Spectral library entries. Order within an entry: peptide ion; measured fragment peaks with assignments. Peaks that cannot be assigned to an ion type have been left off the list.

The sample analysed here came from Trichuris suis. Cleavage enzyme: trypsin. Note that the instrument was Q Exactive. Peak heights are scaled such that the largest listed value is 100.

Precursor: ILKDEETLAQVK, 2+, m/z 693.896
101.072 5 imm Q
129.102 100 y1-H2O
130.087 17 y1-NH3
147.113 27 y1
199.181 28 a2
227.176 7 b2
242.187 9 int LK
244.129 4 int KD
246.181 10 y2
356.228 4 y3-H2O
357.214 7 y3-NH3
374.238 4 y3
445.279 11 y4
558.365 5 y5
571.802 4 y10-H2O^2
572.301 6 y10-NH3^2
580.811 31 y10^2
637.356 9 y11^2
659.409 9 y6
788.456 7 y7
917.496 11 y8
1014.511 7 y9-H2O
1015.491 3 y9-NH3
1032.521 35 y9
1160.616 17 y10
Estimated probability: 0.99

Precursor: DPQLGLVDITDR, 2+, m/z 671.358
101.071 89 imm Q
175.119 46 y1
185.092 21 a2
185.165 29 int LV-CO
213.087 12 b2
213.160 23 int LV
226.119 22 int PQ
242.150 6 int QL
323.134 17 b3-H2O
339.202 5 int PQL
341.146 40 b3
385.210 5 int GLVD
391.194 9 y3
454.231 10 b4
504.277 37 y4
511.254 8 b5
556.309 7 y10-H2O^2
619.304 25 y5
718.374 31 y6
831.455 16 y7
888.479 100 y8
1001.567 42 y9
1112.595 6 y10-NH3
Estimated probability: 0.99